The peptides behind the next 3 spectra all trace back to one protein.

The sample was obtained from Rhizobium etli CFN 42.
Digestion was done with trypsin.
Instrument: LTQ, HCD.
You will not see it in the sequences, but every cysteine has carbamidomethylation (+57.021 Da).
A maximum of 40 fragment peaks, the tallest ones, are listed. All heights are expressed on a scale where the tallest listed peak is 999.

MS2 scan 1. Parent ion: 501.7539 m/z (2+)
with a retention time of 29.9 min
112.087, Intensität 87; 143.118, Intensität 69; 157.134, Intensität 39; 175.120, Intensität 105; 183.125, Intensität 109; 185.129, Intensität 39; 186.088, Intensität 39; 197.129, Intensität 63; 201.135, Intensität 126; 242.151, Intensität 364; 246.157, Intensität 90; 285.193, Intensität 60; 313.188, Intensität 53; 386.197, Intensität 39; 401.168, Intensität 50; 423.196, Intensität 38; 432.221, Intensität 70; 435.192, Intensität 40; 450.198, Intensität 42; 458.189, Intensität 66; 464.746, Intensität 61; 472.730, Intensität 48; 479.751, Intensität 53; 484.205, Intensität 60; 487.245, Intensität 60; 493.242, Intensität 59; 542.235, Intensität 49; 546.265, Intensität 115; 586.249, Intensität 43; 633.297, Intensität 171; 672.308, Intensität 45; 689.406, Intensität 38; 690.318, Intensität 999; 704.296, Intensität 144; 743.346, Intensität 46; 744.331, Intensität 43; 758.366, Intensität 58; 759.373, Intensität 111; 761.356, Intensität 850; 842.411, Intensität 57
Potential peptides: {"AGLAGSNGEAR": "high, 99%"}
Peak annotations: 690.318: y7 | 761.356: y8 | 242.151: b3 | 633.297: y6 | 546.265: y5 | 175.120: y1 | 246.157: y2 | 112.087: immonium R-NH3 | 432.221: y4 | 285.193: a4 | 493.242: prec-NH3 2+ | 313.188: b4 | 743.346: y8-H2O | 672.308: y7-H2O | 744.331: y8-NH3 | 157.134: internal LA-CO | 185.129: internal LA

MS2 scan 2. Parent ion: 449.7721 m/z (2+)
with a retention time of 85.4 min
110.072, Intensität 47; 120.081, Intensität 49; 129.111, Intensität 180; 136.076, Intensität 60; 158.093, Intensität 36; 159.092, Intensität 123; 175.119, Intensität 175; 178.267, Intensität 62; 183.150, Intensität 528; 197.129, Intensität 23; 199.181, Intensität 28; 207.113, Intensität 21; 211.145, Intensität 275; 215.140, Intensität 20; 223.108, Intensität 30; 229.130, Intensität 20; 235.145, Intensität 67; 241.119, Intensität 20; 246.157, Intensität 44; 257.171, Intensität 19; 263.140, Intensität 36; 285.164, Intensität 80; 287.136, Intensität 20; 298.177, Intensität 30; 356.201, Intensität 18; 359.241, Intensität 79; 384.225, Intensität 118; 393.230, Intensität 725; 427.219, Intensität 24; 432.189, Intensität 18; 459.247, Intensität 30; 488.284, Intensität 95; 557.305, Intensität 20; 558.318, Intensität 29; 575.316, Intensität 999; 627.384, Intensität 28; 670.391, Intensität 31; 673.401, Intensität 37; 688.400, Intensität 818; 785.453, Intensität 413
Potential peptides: {"LPLSEIAR": "high, 99%"}
Peak annotations: 575.316: y5 | 688.400: y6 | 393.230: y7 2+ | 183.150: a2 | 785.453: y7 | 211.145: b2 | 175.119: y1 | 384.225: y7-H2O 2+ | 488.284: y4 | 359.241: y3 | 246.157: y2 | 158.093: y1-NH3 | 670.391: y6-H2O | 298.177: internal PLS | 427.219: internal PLSE | 557.305: y5-H2O | 229.130: y2-NH3

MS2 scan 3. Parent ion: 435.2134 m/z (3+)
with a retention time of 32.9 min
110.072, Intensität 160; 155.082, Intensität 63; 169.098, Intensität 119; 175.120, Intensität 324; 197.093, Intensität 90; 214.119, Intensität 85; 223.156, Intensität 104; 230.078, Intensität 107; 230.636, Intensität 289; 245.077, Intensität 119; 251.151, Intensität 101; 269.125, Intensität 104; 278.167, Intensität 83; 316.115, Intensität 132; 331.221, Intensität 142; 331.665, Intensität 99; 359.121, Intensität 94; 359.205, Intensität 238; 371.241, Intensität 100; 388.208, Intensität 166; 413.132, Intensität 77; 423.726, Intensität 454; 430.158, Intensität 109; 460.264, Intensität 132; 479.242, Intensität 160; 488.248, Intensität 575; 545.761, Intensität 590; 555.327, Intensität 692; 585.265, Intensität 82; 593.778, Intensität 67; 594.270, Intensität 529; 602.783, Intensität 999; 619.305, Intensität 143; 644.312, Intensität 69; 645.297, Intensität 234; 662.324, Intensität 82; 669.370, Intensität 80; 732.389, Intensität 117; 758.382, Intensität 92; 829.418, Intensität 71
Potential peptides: {"VNDEAISDERR": "high, 99%"}
Peak annotations: 602.783: y10 2+ | 545.761: y9 2+ | 488.248: y8 2+ | 594.270: y10-NH3 2+ | 423.726: y7 2+ | 175.120: y1 | 230.636: y3 2+ | 645.297: y5-NH3 | 388.208: y6 2+ | 479.242: y8-H2O 2+ | 331.221: y2 | 460.264: y3 | 316.115: internal DEA | 245.077: internal DE | 430.158: internal NDEA | 230.078: internal ND | 331.665: y5 2+ | 359.121: internal NDE | 758.382: y6-NH3 | 197.093: b2-NH3 | 214.119: b2 | 662.324: y5 | 829.418: y7-NH3 | 644.312: y5-H2O | 593.778: y10-H2O 2+

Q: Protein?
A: Tyrosine--tRNA ligase (tyrS, Q2K7Z8).

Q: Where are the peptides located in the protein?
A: LPLSEIAR (279-286), AGLAGSNGEAR (359-369), VNDEAISDERR (379-389).

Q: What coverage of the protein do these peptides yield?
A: Of the 418 residues in the protein, the peptides cover 30, or 7%.